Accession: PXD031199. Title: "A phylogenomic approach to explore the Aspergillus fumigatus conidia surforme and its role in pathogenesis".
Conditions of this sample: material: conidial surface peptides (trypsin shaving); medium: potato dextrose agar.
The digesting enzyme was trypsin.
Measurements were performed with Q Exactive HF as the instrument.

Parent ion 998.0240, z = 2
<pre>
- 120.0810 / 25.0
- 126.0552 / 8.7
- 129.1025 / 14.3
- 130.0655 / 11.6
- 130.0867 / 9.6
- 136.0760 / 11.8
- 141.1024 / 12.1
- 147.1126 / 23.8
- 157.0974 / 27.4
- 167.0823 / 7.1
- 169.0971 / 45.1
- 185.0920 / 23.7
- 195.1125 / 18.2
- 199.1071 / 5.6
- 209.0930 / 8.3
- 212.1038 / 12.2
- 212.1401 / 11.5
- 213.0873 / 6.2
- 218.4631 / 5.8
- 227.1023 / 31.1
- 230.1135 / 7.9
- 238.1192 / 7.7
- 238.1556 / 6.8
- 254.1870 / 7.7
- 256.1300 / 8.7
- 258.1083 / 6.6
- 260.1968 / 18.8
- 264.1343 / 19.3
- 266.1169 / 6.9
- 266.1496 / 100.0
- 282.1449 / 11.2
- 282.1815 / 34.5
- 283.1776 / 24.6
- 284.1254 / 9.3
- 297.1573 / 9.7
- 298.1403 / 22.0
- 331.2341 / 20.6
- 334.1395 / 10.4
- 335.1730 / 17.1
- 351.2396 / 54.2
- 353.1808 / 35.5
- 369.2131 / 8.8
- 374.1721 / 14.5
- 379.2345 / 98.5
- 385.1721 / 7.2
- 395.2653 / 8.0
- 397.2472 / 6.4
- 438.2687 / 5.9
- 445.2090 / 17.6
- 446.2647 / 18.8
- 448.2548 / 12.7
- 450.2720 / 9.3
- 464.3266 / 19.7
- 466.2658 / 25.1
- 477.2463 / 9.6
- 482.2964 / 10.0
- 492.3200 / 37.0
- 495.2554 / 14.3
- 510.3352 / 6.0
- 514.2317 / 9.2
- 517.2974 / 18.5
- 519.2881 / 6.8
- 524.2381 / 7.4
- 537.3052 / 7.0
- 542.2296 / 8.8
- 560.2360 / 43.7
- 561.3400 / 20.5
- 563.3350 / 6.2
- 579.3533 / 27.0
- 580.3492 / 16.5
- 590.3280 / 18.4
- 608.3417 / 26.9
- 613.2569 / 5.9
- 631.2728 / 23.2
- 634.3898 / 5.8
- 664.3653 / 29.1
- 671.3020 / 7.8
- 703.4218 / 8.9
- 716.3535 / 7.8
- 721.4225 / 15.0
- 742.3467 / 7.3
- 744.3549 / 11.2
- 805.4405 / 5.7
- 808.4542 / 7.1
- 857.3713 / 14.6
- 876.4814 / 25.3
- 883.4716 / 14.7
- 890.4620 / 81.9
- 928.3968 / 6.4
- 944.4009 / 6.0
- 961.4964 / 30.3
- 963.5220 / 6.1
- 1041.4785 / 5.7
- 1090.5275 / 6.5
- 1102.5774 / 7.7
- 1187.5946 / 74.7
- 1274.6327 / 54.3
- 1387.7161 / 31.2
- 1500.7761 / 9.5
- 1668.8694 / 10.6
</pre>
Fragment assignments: 147.1126 is y1, 260.1968 is y2, 331.2341 is y3, 446.2647 is y4, 517.2974 is y5, 664.3653 is y6, 890.4620 is y8, 961.4964 is y9, 1187.5946 is y11, 1274.6327 is y12, 1387.7161 is y13, 1668.8694 is y16, 883.4716 is y17^2+, 230.1135 is b3, 495.2554 is b6, 608.3417 is b7, 721.4225 is b8, 808.4542 is b9, 129.1025 is y1-H2O, 130.0867 is y1-NH3, 212.1038 is b3-H2O, 477.2463 is b6-H2O, 590.3280 is b7-H2O, 580.3492 is a7, 238.1192 is int ASP-H2O, 256.1300 is int ASP, 258.1083 is int ADA, 264.1343 is int SPP-H2O, 266.1496 is int PPA, 282.1449 is int SPP, 282.1815 is int PAI, 298.1403 is int PEA, 334.1395 is int FAD, 353.1808 is int ASPP, 374.1721 is int PEF, 379.2345 is int PPAI, 385.1721 is int SPEA, 395.2653 is int PAIL, 445.2090 is int APEF, 482.2964 is int PAILS, 492.3200 is int PPAIL, 524.2381 is int PEAPE, 560.2360 is int PEFAD, 579.3533 is int PPAILS, 631.2728 is int PEFADA, 671.3020 is int PEAPEF, 120.0810 is immonium F
Assignment: AASPPAILSPEAPEFADALK
Estimated confidence: 0.99
Close rivals: none in contention
PTMs: none; Chemical formula: C91H143N21O29; Calculated mass: 1994.0361 Da; Error: -1.3 ppm; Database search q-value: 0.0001; Observed mass: 1994.033 Da; Cleavage: one end was not made by the enzyme